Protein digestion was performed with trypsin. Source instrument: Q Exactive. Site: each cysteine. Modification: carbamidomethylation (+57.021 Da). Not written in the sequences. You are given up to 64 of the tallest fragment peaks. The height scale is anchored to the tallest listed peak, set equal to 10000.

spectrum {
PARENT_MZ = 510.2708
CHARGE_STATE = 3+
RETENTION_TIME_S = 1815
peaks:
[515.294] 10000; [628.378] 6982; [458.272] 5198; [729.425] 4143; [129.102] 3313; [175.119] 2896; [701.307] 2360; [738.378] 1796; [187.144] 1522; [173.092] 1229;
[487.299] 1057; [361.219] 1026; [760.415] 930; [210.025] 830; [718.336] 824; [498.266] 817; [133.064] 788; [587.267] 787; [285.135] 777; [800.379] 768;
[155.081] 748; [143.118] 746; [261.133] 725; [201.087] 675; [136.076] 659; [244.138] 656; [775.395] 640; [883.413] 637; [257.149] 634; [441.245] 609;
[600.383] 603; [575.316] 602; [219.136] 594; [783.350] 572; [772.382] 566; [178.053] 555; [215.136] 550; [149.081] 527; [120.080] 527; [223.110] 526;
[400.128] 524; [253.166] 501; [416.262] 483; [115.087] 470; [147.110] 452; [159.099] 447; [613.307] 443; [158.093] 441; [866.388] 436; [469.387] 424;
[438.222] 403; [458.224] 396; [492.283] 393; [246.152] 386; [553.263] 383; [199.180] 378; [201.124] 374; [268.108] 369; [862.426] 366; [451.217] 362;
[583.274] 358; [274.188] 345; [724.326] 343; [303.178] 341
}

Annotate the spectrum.
y5: 515.294
y6: 628.378
y4: 458.272
y7: 729.425
y1: 175.119
b6: 701.307
a2: 173.092
y3: 361.219
y5-NH3: 498.266
b5: 587.267
b5-H2O(2+): 285.135
b7: 800.379
int. GP: 155.081
b2: 201.087
b8-H2O: 883.413
y4-NH3: 441.245
b7-NH3: 783.350
a7: 772.382
y1-NH3: 158.093
b4: 458.224
int. VT: 201.124
b8(2+): 451.217
y2: 274.188

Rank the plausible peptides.
1. AEKEENVTLGPSVR (prob. 99%)

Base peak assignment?
m/z 515.294 is y5: the last 5 residues (GPSVR), charge 1+.

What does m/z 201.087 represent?
At m/z 201.087 the ion is b2, which denotes the first 2 residues (AE), charge 1+.

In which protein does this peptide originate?
40S ribosomal protein S14 (LOC112292145, A9TNC8, Physcomitrium patens), residues 9 to 22; the same sequence is also encoded elsewhere (other genes: 1).